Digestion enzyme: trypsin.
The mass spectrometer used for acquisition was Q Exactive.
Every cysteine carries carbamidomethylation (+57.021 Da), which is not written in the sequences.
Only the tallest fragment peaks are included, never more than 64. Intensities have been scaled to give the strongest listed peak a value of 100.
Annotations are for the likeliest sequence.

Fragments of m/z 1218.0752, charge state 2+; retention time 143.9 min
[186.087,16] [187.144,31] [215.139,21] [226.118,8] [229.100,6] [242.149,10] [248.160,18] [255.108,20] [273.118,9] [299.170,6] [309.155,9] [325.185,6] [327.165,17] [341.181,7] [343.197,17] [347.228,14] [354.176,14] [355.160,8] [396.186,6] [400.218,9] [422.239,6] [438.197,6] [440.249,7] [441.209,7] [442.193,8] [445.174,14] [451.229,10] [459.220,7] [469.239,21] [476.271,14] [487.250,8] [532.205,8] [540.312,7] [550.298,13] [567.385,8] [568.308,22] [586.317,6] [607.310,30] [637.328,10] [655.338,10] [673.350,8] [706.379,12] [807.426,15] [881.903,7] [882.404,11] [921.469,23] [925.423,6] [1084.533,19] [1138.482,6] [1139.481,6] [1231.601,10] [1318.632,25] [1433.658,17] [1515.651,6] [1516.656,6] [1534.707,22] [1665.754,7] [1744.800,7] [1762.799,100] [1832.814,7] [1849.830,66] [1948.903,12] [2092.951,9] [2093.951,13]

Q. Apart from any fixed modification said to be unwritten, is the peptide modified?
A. Nope.

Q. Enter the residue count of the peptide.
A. It contains 22 residues.

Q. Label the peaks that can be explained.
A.
186.087,internal QG
187.144,a_2
215.139,b_2
229.100,internal PM
242.149,internal LQ
248.160,y_2
255.108,internal QGS-H2O
273.118,internal QGS
299.170,internal LQG
325.185,b_3-H2O
343.197,b_3
347.228,y_3
400.218,b_4
445.174,internal PMTD
469.239,b_5-H2O
476.271,y_4
487.250,b_5
532.205,internal PMTDS
568.308,b_6-H2O
586.317,b_6
607.310,y_5
655.338,b_7-H2O
673.350,b_7
706.379,y_6
807.426,y_7
881.903,y_15++
882.404,y_15++ M+1
921.469,y_8
925.423,y_16++
1084.533,y_9
1231.601,y_10
1318.632,y_11
1433.658,y_12
1534.707,y_13
1665.754,y_14
1744.800,y_15-H2O
1762.799,y_15
1832.814,y_16-NH3
1849.830,y_16
1948.903,y_17
2092.951,y_19
2093.951,y_19 M+1

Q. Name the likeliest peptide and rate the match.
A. TLQGSVSPMTDSFYNTVMEVTK
Reliability: confident

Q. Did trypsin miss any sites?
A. None were missed.

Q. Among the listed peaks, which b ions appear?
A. b2, b3, b4, b5, b6 and b7.

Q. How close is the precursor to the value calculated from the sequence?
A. The computed m/z is 1218.0771; the error is therefore -1.5 ppm.